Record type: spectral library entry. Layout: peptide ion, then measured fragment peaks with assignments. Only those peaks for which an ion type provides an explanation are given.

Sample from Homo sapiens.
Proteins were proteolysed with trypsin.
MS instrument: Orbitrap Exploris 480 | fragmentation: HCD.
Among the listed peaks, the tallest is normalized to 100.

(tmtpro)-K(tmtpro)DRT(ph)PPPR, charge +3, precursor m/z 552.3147
    466.277,"100" <y4>
    519.655,"98" <parent-H3PO4+++>
    546.345,"72" <b4-H3PO4++>
    175.119,"18" <y1>
    112.087,"13" <imm. R-NH3>
    352.198,"11" <y3-NH3>
    369.225,"10" <y3>
    504.826,"9" <b3++>
    272.172,"7" <y2>
    449.252,"7" <y4-NH3>
    705.413,"7" <y6-H3PO4>
    305.215,"6" <tag ion>
    426.777,"6" <b2++>
    549.315,"5" <y5-H3PO4>
    852.548,"5" <b2>
    448.267,"4" <y4-H2O>
    546.639,"4" <parent-NH3+++>
Confidence in the match: 99%

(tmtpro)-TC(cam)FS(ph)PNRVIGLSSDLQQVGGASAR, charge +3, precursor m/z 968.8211
    986.538,"100" <y10>
    782.383,"73" <b4-H3PO4>
    175.119,"61" <y1>
    1013.044,"54" <y20++>
    518.268,"42" <y6>
    1446.735,"38" <y15 isotope>
    1445.733,"32" <y15>
    1559.818,"29" <y16 isotope>
    1276.628,"26" <y13 isotope>
    120.081,"21" <imm. F>
    1275.629,"21" <y13>
    617.336,"20" <y7>
    305.214,"19" <tag ion>
    566.292,"19" <b2>
    1558.821,"18" <y16>
    745.392,"17" <y8>
    406.262,"16" <b1>
    873.453,"16" <y9>
    575.296,"14" <b7-H3PO4++>
    1188.592,"14" <y12>
    910.972,"14" <b14-H3PO4++>
Confidence in the match: 99%

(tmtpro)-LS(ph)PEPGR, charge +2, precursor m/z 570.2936
    521.304,"100" <parent-H3PO4++>
    329.193,"94" <y3>
    555.288,"69" <y5>
    487.320,"53" <b2-H3PO4>
    312.167,"30" <y3-NH3>
    713.415,"29" <b4-H3PO4>
    175.119,"22" <y1>
    418.298,"13" <b1>
    305.215,"9" <tag ion>
    390.303,"8" <a1>
    624.309,"8" <y6-H3PO4>
    584.372,"6" <b3-H3PO4>
    112.087,"5" <imm. R-NH3>
    811.393,"5" <b4>
    158.092,"5" <y1-NH3>
    215.114,"4" <y2-NH3>
    155.082,"4" <PG internal>
    537.276,"3" <y5-H2O>
    311.182,"3" <y3-H2O>
    440.226,"3" <y4-H2O>
    783.395,"2" <a4>
Confidence in the match: 99%

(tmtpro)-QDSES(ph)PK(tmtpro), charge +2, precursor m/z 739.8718
    548.373,"100" <y2>
    690.885,"98" <parent-H3PO4++>
    833.390,"66" <b5-H3PO4>
    548.299,"44" <b2>
    305.214,"35" <tag ion>
    451.319,"25" <y1>
    617.392,"23" <y3-H3PO4>
    764.375,"22" <b4>
    433.273,"20" <b1>
    635.333,"17" <b3>
    948.490,"15" <y6-H3PO4>
    833.476,"14" <y5-H3PO4>
Confidence in the match: 99%